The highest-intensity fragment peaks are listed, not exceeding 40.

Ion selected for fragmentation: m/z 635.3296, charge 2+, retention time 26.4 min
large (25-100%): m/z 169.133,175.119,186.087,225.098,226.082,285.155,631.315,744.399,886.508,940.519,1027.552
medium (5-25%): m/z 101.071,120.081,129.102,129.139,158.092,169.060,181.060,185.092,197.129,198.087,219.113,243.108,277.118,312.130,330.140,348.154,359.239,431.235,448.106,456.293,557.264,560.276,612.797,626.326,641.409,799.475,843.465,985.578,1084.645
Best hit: QNSPVLAEQQR, 0.99
Molecular formula: C52H88N18O19 | Monoisotopic mass: 1268.6473 Da | Mass error: -2.1 ppm | Cleavages seen: 8 of 10 | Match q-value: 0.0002 | Measured neutral mass: 1268.645 Da | Stretches of unproven order: Q1-N2
Fragment annotation: y1 at 175.119, y3 at 431.235, y4 at 560.276, y5 at 631.315, y6 at 744.399, y7 at 843.465, y8 at 940.519, y9 at 1027.552, b2 at 243.108, b3 at 330.140, y1-NH3 at 158.092, b2-H2O at 225.098, b2-NH3 at 226.082, b3-H2O at 312.130, a1 at 101.071, parent-H2O++ at 626.326, internal-PV-CO at 169.133, internal-SP at 185.092, internal-PV at 197.129

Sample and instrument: Material from Synechococcus elongatus PCC 7942 = FACHB-805 was analysed. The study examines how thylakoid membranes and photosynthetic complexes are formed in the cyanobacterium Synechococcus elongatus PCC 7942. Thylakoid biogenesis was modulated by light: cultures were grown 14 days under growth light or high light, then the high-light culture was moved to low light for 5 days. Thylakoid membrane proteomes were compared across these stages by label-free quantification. Proteins were digested with trypsin. Acquired on Q Exactive.